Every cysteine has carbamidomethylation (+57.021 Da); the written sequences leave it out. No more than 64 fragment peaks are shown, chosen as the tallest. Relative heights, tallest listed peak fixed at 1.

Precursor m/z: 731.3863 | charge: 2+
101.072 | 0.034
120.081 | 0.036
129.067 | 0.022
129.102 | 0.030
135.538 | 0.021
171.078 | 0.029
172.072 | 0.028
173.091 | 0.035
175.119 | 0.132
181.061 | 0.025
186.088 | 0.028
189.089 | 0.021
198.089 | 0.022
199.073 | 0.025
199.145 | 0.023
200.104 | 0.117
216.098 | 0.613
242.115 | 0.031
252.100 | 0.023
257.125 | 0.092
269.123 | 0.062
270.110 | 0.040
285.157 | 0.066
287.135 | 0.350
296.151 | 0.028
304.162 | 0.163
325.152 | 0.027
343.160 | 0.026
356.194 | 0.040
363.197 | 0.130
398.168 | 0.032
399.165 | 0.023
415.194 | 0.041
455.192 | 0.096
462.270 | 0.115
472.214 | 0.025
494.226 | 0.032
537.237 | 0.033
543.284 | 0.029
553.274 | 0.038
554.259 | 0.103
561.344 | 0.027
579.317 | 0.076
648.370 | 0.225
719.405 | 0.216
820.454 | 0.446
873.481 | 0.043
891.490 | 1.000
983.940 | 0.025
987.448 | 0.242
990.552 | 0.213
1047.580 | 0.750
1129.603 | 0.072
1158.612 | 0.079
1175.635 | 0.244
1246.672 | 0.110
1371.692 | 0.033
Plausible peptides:
1. TNAQGVATASVVSTR [99%]
Molecular formula: C59H104N20O23 | Intensity explained: 86% | Species: Myxococcus xanthus | Measured neutral mass: 1460.758 Da | Residues the ladder does not order: T1-N2, S13-T14
Annotated peaks:
| m/z | ion |
|---|---|
| 101.07 | immonium Q |
| 171.08 | internal ST-H2O |
| 173.09 | internal AT |
| 175.12 | y1 |
| 186.09 | internal NA |
| 189.09 | internal ST |
| 198.09 | b2-H2O |
| 199.07 | b2-NH3 |
| 199.15 | internal VV |
| 200.10 | internal AQ |
| 216.10 | b2 |
| 257.13 | internal AQG |
| 269.12 | b3-H2O |
| 270.11 | b3-NH3 |
| 285.16 | internal QGV |
| 287.14 | b3 |
| 356.19 | internal AQGV |
| 363.20 | y3 |
| 398.17 | b4-NH3 |
| 415.19 | b4 |
| 455.19 | b5-NH3 |
| 462.27 | y4 |
| 472.21 | b5 |
| 553.27 | b6-H2O |
| 554.26 | b6-NH3 |
| 561.34 | y5 |
| 579.32 | y12-H2O^2 |
| 648.37 | y6 |
| 719.41 | y7 |
| 820.45 | y8 |
| 873.48 | y9-H2O |
| 891.49 | y9 |
| 990.55 | y10 |
| 1047.58 | y11 |
| 1158.61 | y12-NH3 |
| 1175.64 | y12 |
| 1246.67 | y13 |

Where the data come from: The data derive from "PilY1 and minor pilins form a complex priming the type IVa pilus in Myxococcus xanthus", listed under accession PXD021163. The sample under study is from Myxococcus xanthus DK 1622. Recorded for this sample: strain: DK1622 derivative. Peptides were generated by digestion with trypsin. Acquired on Q Exactive.